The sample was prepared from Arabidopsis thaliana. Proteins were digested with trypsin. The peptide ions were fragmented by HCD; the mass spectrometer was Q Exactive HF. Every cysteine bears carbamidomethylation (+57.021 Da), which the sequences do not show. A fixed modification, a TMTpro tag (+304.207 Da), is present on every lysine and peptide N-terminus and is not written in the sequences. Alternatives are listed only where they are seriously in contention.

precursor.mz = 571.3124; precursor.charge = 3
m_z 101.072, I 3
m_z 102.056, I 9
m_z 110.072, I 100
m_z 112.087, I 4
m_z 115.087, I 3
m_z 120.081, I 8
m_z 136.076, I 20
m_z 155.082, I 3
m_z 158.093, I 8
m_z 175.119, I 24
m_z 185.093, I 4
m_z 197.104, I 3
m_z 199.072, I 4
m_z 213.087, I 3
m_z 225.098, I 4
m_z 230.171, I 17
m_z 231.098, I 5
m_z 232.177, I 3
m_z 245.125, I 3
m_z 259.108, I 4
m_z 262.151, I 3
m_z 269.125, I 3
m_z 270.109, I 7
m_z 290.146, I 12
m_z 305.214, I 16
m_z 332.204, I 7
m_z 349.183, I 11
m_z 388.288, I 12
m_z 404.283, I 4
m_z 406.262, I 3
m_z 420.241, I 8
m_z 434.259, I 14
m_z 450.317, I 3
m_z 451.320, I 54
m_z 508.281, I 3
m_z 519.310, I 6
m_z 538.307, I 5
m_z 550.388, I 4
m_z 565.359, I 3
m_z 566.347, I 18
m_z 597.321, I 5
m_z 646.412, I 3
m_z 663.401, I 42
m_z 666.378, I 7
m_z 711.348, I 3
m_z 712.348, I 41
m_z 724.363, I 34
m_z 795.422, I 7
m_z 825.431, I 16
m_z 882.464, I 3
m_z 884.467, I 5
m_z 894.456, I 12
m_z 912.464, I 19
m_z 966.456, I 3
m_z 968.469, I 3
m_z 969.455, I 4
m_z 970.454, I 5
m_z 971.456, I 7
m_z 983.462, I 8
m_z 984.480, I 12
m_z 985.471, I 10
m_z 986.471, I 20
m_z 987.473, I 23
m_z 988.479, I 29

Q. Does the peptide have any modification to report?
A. None.

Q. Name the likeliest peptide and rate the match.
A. EYDLSHPDK
Match probability: 99%
Could also be: -

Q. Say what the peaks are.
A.
110.072	H immonium
451.320	y1
663.401	y3
712.348	b3
136.076	Y immonium
912.464	b5
566.347	y2
825.431	b4
305.214	cleaved tag
434.259	b1
894.456	b5-H2O
102.056	E immonium
332.204	y3^2
597.321	b2
884.467	a5
185.093	int. PD-CO
225.098	int. SH
197.104	int. SH-CO
213.087	int. PD
406.262	a1
Likely co-fragmented peptide: DVFESSR (2+, m/z 572.30): y1 175.119, y2 262.151, y3 349.183, b2 519.310, b3 666.378, y6 724.363, b4 795.422